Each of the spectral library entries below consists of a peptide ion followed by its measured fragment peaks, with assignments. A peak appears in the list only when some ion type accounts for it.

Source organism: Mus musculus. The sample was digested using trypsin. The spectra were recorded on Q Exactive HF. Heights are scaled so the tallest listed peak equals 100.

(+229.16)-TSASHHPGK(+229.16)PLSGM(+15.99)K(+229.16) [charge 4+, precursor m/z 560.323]
(110.0718, 100%) "immonium H"
(230.1705, 39%) "cleaved tag"
(576.3196, 32%) "b4"
(662.9225, 25%) "y9-CH4SO^2"
(713.3792, 22%) "b5"
(685.3832, 22%) "a5"
(489.2877, 15%) "b3"
(512.3405, 15%) "int PGK(+229.16)"
(813.5051, 14%) "y6-CH4SO"
(376.2768, 10%) "y1"
(603.3674, 10%) "y4-CH4SO"
(558.3091, 8%) "b4-H2O"
(548.3247, 6%) "a4"
(695.3693, 5%) "b5-H2O"
(418.2499, 5%) "b2"
(331.2176, 5%) "b1"
(461.2924, 4%) "a3"
(415.2875, 4%) "int GK(+229.16)"
(516.3353, 4%) "y3-CH4SO"
(716.4526, 3%) "y5-CH4SO"
(235.1190, 3%) "int HP"
(694.9247, 1%) "y9^2"
(387.2932, 1%) "int GK(+229.16)-CO"
Estimated confidence: secure

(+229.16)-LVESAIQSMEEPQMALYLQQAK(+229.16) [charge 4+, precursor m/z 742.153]
(729.4355, 100%) "b5"
(376.2760, 67%) "y1"
(447.3134, 58%) "y2"
(230.1704, 55%) "cleaved tag"
(226.1188, 52%) "int PQ"
(842.5203, 42%) "b6"
(658.3980, 41%) "b4"
(575.3724, 36%) "y3"
(703.4316, 26%) "y4"
(136.0759, 26%) "immonium Y"
(101.0715, 24%) "immonium Q"
(571.3658, 24%) "b3"
(816.5153, 22%) "y5"
(686.4040, 20%) "y4-NH3"
(640.3878, 19%) "b4-H2O"
(357.1594, 18%) "int PQM"
(711.4249, 17%) "b5-H2O"
(428.1957, 17%) "int PQMA"
(343.2542, 17%) "b1"
(979.5787, 15%) "y6"
(442.3229, 15%) "b2"
(104.0534, 15%) "immonium M"
(701.4429, 14%) "a5"
(970.5793, 13%) "b7"
(198.0875, 12%) "int QS-H2O"
(216.0983, 12%) "int QS"
(558.3451, 12%) "y3-NH3"
(242.1502, 11%) "int IQ"
(1039.6013, 9%) "b8-H2O"
(217.0826, 9%) "int ES"
(315.2593, 9%) "a1"
(199.0715, 8%) "int ES-H2O"
(102.0556, 8%) "immonium E"
(229.1185, 8%) "int VE"
(259.0930, 8%) "int EE"
Estimated confidence: secure

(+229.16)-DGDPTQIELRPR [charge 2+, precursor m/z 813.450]
(517.2463, 100%) "b3"
(230.1705, 32%) "cleaved tag"
(1109.6449, 23%) "y9"
(555.3257, 23%) "y9^2"
(1092.6182, 23%) "y9-NH3"
(345.1974, 18%) "b1"
(272.1720, 15%) "y2"
(175.1192, 14%) "y1"
(843.4059, 12%) "b6"
(804.9333, 12%) "precursor-NH3^2"
(541.3574, 10%) "y4"
(327.1661, 7%) "int PTQ"
(1085.5331, 6%) "b8"
(677.8663, 6%) "b10^2"
(402.2199, 6%) "b2"
(255.1455, 6%) "y2-NH3"
(524.3310, 5%) "y4-NH3"
(956.4929, 4%) "b7"
(112.0874, 4%) "immonium R-NH3"
(309.1558, 4%) "int PTQ-H2O"
(499.2377, 4%) "b3-H2O"
(815.4120, 4%) "a6"
(158.0928, 4%) "y1-NH3"
(641.3505, 3%) "y11^2"
(715.3454, 3%) "b5"
(569.2945, 3%) "int PTQIE"
(804.4345, 3%) "precursor-H2O^2"
(766.4593, 3%) "y6-NH3"
(1091.6368, 3%) "y9-H2O"
(101.0715, 3%) "immonium Q"
(653.3758, 3%) "y5-NH3"
(440.2504, 3%) "int PTQI"
Estimated confidence: secure